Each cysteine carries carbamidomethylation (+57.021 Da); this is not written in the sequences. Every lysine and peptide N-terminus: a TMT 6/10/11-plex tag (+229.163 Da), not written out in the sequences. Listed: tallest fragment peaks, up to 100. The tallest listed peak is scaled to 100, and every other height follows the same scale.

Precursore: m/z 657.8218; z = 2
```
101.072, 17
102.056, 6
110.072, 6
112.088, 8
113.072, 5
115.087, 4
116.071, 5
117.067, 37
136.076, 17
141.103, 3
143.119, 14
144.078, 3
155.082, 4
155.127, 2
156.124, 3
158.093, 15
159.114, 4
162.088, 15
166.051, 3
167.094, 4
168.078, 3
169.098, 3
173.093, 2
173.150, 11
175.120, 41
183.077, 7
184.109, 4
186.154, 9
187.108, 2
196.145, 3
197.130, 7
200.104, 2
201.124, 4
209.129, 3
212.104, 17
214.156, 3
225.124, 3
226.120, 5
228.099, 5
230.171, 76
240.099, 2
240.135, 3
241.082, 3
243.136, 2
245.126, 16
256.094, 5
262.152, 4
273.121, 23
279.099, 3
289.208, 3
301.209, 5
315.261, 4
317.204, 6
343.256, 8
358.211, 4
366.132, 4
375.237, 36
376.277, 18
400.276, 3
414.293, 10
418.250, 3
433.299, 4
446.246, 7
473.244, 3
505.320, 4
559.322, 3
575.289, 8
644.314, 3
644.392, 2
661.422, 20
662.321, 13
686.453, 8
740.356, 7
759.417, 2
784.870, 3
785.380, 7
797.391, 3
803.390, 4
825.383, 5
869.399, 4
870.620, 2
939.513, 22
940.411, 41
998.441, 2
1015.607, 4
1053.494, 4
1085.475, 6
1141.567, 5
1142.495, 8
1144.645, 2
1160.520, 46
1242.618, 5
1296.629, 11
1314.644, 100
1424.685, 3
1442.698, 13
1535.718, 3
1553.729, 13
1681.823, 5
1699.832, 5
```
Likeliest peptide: SEESYDLSR - confident
Molecular formula: C52[13C]4H88N13[15N]O22 | Calculated mass: 1313.6302 Da | Precursor error: -0.9 ppm | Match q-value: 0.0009 | Source protein: DNA-directed RNA polymerase subunit beta (rpoB, Q0K606) | Measured neutral mass: 1313.629 Da | Specificity: one end was not made by the enzyme
Assignments:
m/z 102.06: immonium E
m/z 112.09: immonium R-NH3
m/z 136.08: immonium Y
m/z 158.09: y1-NH3+
m/z 175.12: y1+
m/z 230.17: tag ion
m/z 245.13: y2-NH3+
m/z 262.15: y2+
m/z 289.21: a1+
m/z 317.20: b1+
m/z 358.21: y3-NH3+
m/z 366.13: internal SYD
m/z 375.24: y3+
m/z 418.25: a2+
m/z 446.25: b2+
m/z 473.24: y4-NH3+
m/z 575.29: b3+
m/z 644.31: b4-H2O+
m/z 662.32: b4+
m/z 740.36: y6+
m/z 797.39: a5+
m/z 825.38: b5+
m/z 869.40: y7+
m/z 940.41: b6+
m/z 998.44: y8+
m/z 1053.49: b7+
m/z 1314.64: precursor+

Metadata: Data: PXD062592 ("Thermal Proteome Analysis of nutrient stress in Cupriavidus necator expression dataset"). Species of origin: Cupriavidus necator H16. Conditions of this sample: strain: H16; material: cells. Digestion protease: trypsin. The experiment used Q Exactive as its mass spectrometer. Charge deconvolution was applied to those fragments whose charge was readable.